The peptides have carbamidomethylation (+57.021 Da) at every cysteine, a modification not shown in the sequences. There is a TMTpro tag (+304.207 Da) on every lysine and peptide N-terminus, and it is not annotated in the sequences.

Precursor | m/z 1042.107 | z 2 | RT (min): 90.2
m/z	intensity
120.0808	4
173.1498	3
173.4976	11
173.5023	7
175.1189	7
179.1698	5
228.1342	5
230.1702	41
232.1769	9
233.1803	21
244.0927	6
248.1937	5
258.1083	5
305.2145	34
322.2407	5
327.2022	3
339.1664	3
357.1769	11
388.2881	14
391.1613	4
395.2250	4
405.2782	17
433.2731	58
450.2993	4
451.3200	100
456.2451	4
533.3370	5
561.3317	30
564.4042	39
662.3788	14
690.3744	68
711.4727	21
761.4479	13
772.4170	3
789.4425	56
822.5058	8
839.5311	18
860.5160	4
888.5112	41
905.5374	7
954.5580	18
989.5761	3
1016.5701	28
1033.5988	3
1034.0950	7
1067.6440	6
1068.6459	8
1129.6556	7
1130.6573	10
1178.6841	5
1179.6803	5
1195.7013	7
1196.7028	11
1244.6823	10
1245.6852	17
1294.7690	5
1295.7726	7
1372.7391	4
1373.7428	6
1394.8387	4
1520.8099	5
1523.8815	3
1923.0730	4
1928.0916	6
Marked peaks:
451.3200	y1 +K
564.4042	y2 +L
711.4727	y3 +F
839.5311	y4 +Q
954.5580	y5 +D
1067.6440	y6 +I
1195.7013	y7 +Q
1294.7690	y8 +V
433.2731	b1 +Q
561.3317	b2 +Q
690.3744	b3 +E
789.4425	b4 +V
888.5112	b5 +V
1016.5701	b6 +Q
1129.6556	b7 +I
1244.6823	b8 +D
1372.7391	b9 +Q
822.5058	y4-NH3
1178.6841	y7-NH3
772.4170	b4-NH3
405.2782	a1
533.3370	a2
662.3788	a3
761.4479	a4
860.5160	a5
1033.5988	parent-NH3 2+
228.1342	internal-VQ
244.0927	internal-DQ
258.1083	internal-QE
327.2022	internal-VVQ
339.1664	internal-QEV-H2O
357.1769	internal-QEV
391.1613	internal-DQF
456.2451	internal-QEVV
120.0808	immonium F
305.2145	cleaved tag
1034.0950	parent-NH3 2+ M+1
1068.6459	y6 M+1
1179.6803	y7-NH3 M+1
1295.7726	y8 M+1
1373.7428	b9 M+1
Top hit: QQEVVQIDQFLK
Estimated confidence: 99%
Close rivals: none close
Mods: only the fixed ones; Monoisotopic mass: 2082.1970 Da; Explained intensity: 77%; Backbone bonds with an ion: 11 of 11; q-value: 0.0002; Taxon: Rattus norvegicus; Precursor neutral mass: 2082.199 Da; Residues the ladder does not order: none

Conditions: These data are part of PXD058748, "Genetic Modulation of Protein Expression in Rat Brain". Organism(s): Rattus norvegicus. Sample conditions: material: whole brain. Proteins were cut into peptides with trypsin. Mass spectrometer: Orbitrap Fusion. Fragmentation method: HCD.